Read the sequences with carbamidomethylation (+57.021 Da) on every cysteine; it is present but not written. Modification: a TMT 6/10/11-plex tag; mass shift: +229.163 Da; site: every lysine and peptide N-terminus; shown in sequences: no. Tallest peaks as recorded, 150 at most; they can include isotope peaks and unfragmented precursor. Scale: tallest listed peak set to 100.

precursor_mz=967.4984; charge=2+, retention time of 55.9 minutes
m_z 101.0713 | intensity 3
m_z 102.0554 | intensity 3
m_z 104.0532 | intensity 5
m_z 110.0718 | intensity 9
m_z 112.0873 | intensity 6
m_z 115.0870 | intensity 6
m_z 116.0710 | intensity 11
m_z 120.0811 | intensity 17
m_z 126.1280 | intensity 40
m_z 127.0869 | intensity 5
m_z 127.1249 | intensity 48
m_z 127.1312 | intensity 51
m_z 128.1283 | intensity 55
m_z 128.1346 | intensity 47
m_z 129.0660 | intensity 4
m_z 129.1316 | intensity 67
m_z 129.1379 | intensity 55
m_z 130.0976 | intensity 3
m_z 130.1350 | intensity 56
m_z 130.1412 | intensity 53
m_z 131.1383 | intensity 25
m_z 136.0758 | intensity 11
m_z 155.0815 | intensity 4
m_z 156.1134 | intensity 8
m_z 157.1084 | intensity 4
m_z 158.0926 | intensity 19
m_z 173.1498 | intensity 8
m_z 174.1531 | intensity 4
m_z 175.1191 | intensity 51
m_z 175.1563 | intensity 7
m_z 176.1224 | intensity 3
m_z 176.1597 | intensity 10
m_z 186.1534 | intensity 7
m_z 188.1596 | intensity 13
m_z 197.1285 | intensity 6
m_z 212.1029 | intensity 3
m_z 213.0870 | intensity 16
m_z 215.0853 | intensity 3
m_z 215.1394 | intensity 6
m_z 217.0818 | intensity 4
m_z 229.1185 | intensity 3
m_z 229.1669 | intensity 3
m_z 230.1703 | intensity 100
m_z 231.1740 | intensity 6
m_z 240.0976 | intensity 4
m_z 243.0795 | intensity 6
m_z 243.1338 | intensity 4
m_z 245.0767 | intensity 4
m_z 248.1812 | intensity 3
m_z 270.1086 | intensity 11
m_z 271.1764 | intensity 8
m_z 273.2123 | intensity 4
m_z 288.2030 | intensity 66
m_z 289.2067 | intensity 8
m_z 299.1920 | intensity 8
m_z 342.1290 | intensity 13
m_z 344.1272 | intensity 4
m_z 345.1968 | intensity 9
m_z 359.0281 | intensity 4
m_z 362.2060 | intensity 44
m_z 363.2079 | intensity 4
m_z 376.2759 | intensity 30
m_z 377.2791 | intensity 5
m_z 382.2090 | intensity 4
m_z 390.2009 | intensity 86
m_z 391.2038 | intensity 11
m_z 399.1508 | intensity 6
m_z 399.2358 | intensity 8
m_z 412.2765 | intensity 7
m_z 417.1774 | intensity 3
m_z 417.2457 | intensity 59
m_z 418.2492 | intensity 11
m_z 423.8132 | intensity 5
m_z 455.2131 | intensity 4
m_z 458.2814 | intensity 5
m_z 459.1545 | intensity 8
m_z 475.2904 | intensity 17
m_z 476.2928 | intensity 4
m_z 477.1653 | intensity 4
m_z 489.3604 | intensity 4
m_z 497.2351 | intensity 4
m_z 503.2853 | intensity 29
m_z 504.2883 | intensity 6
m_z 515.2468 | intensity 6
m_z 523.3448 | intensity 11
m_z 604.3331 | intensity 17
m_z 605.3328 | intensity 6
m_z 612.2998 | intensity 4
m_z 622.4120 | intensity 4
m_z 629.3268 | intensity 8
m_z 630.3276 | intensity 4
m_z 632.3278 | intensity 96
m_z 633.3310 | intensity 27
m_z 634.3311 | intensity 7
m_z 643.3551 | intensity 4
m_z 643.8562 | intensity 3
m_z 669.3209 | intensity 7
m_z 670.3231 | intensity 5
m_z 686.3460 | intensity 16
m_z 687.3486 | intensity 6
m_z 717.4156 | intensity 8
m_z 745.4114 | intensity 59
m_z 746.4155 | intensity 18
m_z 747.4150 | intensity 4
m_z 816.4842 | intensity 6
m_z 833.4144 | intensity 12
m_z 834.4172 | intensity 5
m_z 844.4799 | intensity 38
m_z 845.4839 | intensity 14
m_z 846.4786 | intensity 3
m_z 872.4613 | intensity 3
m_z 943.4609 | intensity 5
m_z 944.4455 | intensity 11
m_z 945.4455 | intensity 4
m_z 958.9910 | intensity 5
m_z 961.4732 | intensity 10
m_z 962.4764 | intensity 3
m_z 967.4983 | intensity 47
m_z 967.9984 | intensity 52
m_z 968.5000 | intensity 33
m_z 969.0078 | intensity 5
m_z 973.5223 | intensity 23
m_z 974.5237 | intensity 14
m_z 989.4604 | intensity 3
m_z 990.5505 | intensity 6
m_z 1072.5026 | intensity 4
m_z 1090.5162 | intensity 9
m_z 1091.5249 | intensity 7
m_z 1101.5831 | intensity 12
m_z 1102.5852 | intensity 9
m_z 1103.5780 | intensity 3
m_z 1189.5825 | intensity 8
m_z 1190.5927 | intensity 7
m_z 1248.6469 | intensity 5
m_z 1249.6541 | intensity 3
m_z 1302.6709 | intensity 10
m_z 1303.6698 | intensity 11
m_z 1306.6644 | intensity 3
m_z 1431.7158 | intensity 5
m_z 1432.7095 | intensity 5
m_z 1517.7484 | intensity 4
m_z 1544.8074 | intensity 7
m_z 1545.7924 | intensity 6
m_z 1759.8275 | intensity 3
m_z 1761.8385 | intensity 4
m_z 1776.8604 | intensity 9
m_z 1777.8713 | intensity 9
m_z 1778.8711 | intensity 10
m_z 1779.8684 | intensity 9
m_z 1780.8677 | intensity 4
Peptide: CLELVEQFGPDELR
Confidence: very high
Other possibilities: none in contention
Elemental formula: C82[13C]4H137N20[15N]O27S
Calculated mass: 1932.9818 Da
Precursor error: +0.2 ppm
Residues whose order the peaks leave open: P10-D11
Annotation: imm. Q 101.0713; imm. E 102.0554; imm. R-NH3 112.0873; imm. F 120.0811; reporter 126.1280; int GP-CO 127.0869; reporter 127.1249; reporter 127.1312; reporter 128.1283; reporter 128.1346; reporter 129.1316; reporter 129.1379; reporter 130.1350; reporter 130.1412; reporter 131.1383; int GP 155.0815; y1-H2O 157.1084; y1-NH3 158.0926; y1 175.1191; y1 isotope 176.1224; int PD 213.0870; int LE-CO 215.1394; int DE-CO 217.0818; int VE 229.1185; whole tag 230.1703; whole tag isotope 231.1740; int LE 243.1338; int DE 245.0767; int GPD 270.1086; y2-NH3 271.1764; y2 288.2030; y2 isotope 289.2067; int PDE 342.1290; a1 362.2060; a1 isotope 363.2079; b1 390.2009; b1 isotope 391.2038; int GPDE 399.1508; y3-H2O 399.2358; int FGPD 417.1774; y3 417.2457; y3 isotope 418.2492; int PDEL 455.2131; a2 475.2904; a2 isotope 476.2928; b2 503.2853; b2 isotope 504.2883; y4-NH3 515.2468; a3 604.3331; a3 isotope 605.3328; y5-NH3 612.2998; y5 629.3268; y5 isotope 630.3276; b3 632.3278; b3 isotope 633.3310; b3 2nd isotope 634.3311; y6-NH3 669.3209; y6-NH3 isotope 670.3231; y6 686.3460; y6 isotope 687.3486; a4 717.4156; b4 745.4114; b4 isotope 746.4155; b4 2nd isotope 747.4150; a5 816.4842; y7 833.4144; y7 isotope 834.4172; b5 844.4799; b5 isotope 845.4839; y8-H2O 943.4609; y8-NH3 944.4455; y8-NH3 isotope 945.4455; parent-NH3++ 958.9910; y8 961.4732; y8 isotope 962.4764; parent++ 967.4983; parent++ isotope 967.9984; parent++ 2nd isotope 968.5000; parent++ 3rd isotope 969.0078; b6 973.5223; b6 isotope 974.5237; y9-H2O 1072.5026; y9 1090.5162; y9 isotope 1091.5249; b7 1101.5831; b7 isotope 1102.5852; y10 1189.5825; y10 isotope 1190.5927; b8 1248.6469; b8 isotope 1249.6541; y11 1302.6709; y11 isotope 1303.6698; y12 1431.7158; y12 isotope 1432.7095; b11 1517.7484; y13 1544.8074

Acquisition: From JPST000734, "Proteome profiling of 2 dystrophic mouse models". Biological source: Mus musculus. Conditions of this sample: strain: C57BL/6 background; material: tibialis anterior muscle; health: mixed: healthy and Duchenne muscular dystrophy models; multiplexed genotypes: wild type, mdx, mdx52 (3 mice each); fraction: IEF fraction 17. The digesting enzyme was trypsin. The measurements used Q Exactive as the mass spectrometer and HCD for fragmentation.